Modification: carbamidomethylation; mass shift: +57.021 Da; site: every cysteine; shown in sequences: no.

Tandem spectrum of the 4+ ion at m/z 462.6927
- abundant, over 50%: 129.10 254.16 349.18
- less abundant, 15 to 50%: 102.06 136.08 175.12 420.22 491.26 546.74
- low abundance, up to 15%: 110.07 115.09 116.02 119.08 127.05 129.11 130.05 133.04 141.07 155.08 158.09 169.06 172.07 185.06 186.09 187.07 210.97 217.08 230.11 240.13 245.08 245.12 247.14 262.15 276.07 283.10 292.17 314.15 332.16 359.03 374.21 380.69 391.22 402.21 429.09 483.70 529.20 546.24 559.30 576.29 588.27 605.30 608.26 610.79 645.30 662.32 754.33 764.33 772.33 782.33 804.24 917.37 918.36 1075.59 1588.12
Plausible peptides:
1. RPHGCSSCDEGNAASSR [99%]
Molecular formula: C68H110N28O29S2
Calculated monoisotopic mass: 1846.7435 Da
Mass error: -1.0 ppm
Bonds covered: 11 of 16
Neutral mass: 1846.742 Da
Matched peaks: 102.06: Imm-E; 110.07: Imm-H; 129.11: a1+; 133.04: Imm-C(cam); 158.09: y1-NH3+; 169.06: EG-H2O internal; 172.07: GN internal; 175.12: y1+; 186.09: NA internal; 187.07: EG internal; 217.08: DE-CO internal; 230.11: AAS internal; 245.08: DE internal; 245.12: y2-NH3+; 254.16: b2+; 262.15: y2+; 276.07: CD internal; 314.15: GNAA internal; 332.16: y3-NH3+; 349.18: y3+; 391.22: b3+; 402.21: y4-H2O+; 420.22: y4+; 491.26: y5+; 529.20: b9++; 588.27: y6-NH3+; 605.30: y6+; 645.30: y7-NH3+; 662.32: y7+; 764.33: b7-H2O+; 782.33: b7+

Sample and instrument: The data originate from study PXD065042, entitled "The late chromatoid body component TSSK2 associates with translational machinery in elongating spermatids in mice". Derived from Mus musculus. The sample: strain: C57BL/6; material: testis lysate; treatment: anti-TSSK2 immunoprecipitation; extract: co-immunoprecipitation on Protein G beads. The proteins were cleaved with trypsin. Data were collected with HCD fragmentation on Q Exactive HF.